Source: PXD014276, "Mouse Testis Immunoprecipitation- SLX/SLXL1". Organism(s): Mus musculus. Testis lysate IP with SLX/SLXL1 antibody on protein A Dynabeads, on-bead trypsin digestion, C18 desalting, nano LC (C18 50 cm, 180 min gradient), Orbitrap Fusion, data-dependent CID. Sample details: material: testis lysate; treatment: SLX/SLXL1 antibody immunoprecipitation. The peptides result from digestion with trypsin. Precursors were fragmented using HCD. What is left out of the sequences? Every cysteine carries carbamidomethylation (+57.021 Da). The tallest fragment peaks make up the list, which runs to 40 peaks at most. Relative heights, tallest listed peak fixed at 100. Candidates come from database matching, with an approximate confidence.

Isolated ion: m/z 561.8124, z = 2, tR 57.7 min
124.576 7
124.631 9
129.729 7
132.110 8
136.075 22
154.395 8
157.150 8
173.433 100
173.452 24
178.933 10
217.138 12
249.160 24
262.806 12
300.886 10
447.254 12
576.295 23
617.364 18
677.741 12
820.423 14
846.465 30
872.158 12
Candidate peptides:
  YLTQGITQAK	fairly high, 90%
Molecular formula: C50H83N13O16; Calculated monoisotopic mass: 1121.6081 Da; Mass error: +1.9 ppm; Share of listed intensity explained: 28%; Bonds covered: 3 of 9; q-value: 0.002; Protein match: Centrosome and spindle pole associated protein 1 (Cspp1, B2RX88); Residues: 99-108; Species: Mus musculus
Peaks accounted for:
124.576 7 n/a
124.631 9 n/a
129.729 7 n/a
132.110 8 n/a
136.075 22 imm(Y)
154.395 8 n/a
157.150 8 n/a
173.433 100 n/a
173.452 24 n/a
178.933 10 n/a
217.138 12 n/a
249.160 24 a2
262.806 12 n/a
300.886 10 n/a
447.254 12 y4
576.295 23 n/a
617.364 18 y6
677.741 12 n/a
820.423 14 n/a
846.465 30 y8
872.158 12 n/a